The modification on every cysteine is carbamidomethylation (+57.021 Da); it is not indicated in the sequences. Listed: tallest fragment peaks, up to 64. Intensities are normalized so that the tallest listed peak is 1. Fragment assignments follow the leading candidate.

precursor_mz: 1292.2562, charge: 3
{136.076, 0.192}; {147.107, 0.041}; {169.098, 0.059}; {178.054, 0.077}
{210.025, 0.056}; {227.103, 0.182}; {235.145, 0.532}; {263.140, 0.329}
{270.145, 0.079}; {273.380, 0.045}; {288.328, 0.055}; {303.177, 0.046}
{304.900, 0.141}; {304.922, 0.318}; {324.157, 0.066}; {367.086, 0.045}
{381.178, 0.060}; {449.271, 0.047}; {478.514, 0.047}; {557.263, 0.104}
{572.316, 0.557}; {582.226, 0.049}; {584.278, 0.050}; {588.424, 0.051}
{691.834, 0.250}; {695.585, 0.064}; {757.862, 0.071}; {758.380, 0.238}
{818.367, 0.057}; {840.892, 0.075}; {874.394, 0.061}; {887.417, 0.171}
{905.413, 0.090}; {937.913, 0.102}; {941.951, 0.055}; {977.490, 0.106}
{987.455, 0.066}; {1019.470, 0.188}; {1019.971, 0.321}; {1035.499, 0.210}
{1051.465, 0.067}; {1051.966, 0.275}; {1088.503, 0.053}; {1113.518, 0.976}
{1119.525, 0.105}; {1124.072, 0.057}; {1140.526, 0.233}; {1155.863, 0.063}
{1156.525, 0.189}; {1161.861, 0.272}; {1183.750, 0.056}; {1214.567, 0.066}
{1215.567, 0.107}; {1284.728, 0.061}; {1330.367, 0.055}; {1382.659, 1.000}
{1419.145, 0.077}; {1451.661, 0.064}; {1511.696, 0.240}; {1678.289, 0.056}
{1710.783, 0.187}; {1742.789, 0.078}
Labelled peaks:
303.177,y2 +QR
572.316,y5 +PAT
758.380,y7 +GE
887.417,y8 +E
1113.518,y10 +PE
557.263,y10++
1214.567,y11 +T
1382.659,y13 +PA
691.834,y13++
1511.696,y14 +E
1161.861,y31+++
263.140,b2 +YV
235.145,a2
169.098,int. PA
227.103,int. EP
270.145,int. PAT
324.157,int. EPP
584.278,int. PPEM(+15.99)I
136.076,imm. Y
Likeliest peptide: YVEPPEM(+15.99)IGPM(+15.99)RPEQFSDEVEPATPEEGEPATQR
Est. probability: 0.90
PTMs: oxidation on M7 and oxidation on M11 | Error: +3.0 ppm | Intensity explained: 56% | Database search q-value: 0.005 | Measured neutral mass: 3873.747 Da

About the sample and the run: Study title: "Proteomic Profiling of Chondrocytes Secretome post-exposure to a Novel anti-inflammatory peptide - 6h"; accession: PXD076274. The biological material was derived from Homo sapiens. Sample details: strain: SW1353. Digestion of the proteins employed trypsin. Acquisition was done on Q Exactive HF.